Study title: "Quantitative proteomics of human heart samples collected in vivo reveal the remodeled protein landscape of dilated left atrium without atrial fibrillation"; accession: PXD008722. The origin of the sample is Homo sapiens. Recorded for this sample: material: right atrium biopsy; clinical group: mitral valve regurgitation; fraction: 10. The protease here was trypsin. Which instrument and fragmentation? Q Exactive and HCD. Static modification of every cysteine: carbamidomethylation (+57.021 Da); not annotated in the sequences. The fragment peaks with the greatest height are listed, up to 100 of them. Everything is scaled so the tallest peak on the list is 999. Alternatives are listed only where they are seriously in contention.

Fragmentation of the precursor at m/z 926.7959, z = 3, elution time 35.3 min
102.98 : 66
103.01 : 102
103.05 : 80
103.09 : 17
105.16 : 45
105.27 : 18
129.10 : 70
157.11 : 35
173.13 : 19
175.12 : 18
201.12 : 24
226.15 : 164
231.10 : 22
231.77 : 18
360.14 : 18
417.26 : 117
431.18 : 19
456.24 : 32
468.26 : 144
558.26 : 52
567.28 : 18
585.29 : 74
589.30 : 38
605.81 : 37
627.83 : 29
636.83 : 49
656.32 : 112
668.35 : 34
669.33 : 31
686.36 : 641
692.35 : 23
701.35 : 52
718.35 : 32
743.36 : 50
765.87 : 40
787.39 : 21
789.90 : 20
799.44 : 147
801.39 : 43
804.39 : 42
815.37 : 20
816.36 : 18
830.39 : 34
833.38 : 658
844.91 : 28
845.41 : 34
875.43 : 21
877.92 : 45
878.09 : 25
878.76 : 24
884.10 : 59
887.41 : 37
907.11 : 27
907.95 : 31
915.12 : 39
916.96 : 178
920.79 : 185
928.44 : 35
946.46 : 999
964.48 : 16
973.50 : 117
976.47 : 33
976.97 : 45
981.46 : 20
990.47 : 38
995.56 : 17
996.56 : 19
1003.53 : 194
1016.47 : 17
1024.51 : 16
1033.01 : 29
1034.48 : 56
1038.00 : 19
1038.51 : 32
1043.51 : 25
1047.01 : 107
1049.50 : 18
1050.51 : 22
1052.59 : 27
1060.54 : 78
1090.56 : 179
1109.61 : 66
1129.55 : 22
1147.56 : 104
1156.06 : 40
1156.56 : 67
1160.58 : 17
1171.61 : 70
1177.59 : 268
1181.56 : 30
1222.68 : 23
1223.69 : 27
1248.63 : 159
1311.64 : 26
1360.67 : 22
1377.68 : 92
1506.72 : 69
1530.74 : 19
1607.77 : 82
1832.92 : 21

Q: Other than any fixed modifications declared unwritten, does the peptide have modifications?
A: Nope.

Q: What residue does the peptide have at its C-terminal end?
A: Lysine, i.e. K.

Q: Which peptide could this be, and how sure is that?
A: RPVDSYDIPKTEEASSGFLPGDRNK
Reliability: very high

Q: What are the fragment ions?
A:
129.10: y1-H2O
226.15: int(PK)
231.10: int(TE)
360.14: int(TEE)
417.26: y3
431.18: int(TEEA)
456.24: int(PKTE)
468.26: b4
585.29: int(PKTEE)
589.30: y5
627.83: b11-H2O++
636.83: b11++
656.32: int(PKTEEA)
668.35: y6-H2O
669.33: y6-NH3
686.36: y6
692.35: b12-H2O++
701.35: b12++
718.35: b6
765.87: b13++
799.44: y7
801.39: b14++
804.39: y15++
815.37: b7-H2O
816.36: b7-NH3
833.38: b7
844.91: b15++
845.41: b15++ isotope
916.96: y17++
920.79: precursor-H2O+++
928.44: b8-H2O
946.46: b8
973.50: y18++
981.46: b18-H2O++
990.47: b18++
1003.53: y9
1038.00: b19-H2O++
1038.51: b19-NH3++
1043.51: b9
1047.01: b19++
1090.56: y10
1156.06: y21++
1156.56: y21++ isotope
1160.58: y11-NH3
1171.61: b10
1177.59: y11
1181.56: b22++
1248.63: y12
1311.64: y24++
1377.68: y13
1506.72: y14
1530.74: b13
1607.77: y15
1832.92: y17

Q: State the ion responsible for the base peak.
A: Peak m/z 946.46 -> b8: the first 8 residues (RPVDSYDI), charge 1+.

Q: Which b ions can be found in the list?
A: b4, b6, b7, b8, b9, b10, b11, b12, b13, b14, b15, b18, b19 and b22.

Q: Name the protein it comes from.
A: LIM domain only protein 7 (LMO7, Q8WWI1), residues 1396 to 1420.